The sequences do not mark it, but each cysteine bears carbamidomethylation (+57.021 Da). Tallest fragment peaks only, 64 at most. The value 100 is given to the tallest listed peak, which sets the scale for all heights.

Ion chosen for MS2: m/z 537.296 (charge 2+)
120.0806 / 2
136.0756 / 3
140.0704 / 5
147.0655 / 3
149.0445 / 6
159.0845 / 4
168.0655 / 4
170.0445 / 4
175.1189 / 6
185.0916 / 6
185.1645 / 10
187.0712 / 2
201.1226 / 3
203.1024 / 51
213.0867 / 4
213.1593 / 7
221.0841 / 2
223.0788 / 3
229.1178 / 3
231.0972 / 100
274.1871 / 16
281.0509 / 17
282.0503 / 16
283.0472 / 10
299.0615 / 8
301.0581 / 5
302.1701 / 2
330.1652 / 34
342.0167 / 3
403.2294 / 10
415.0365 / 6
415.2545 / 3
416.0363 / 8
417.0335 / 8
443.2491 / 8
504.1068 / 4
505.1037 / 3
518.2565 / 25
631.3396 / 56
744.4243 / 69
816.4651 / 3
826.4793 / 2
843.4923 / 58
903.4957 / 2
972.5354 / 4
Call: TEVLLDEVR
Confidence: almost certain, 99%
Mods: none | Chemical formula: C46H80N12O17 | Explained intensity: 77% | Cleavages seen: 8 of 8 | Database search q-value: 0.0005
Matched peaks:
* 231.0972 = b2
* 744.4243 = y6
* 843.4923 = y7
* 631.3396 = y5
* 203.1024 = a2
* 330.1652 = b3
* 518.2565 = y4
* 274.1871 = y2
* 403.2294 = y3
* 185.1645 = int. VL-CO
* 443.2491 = b4
* 213.1593 = int. VL
* 175.1189 = y1
* 972.5354 = y8
* 213.0867 = b2-H2O
* 415.2545 = a4
* 229.1178 = int. EV
* 201.1226 = int. EV-CO
* 302.1701 = a3

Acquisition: Recorded for this sample: material: biological traces on historical clothing; extract: SDS-PAGE single band, trypsin digest. Digestion of the proteins employed trypsin. Acquisition was done on Orbitrap Astral.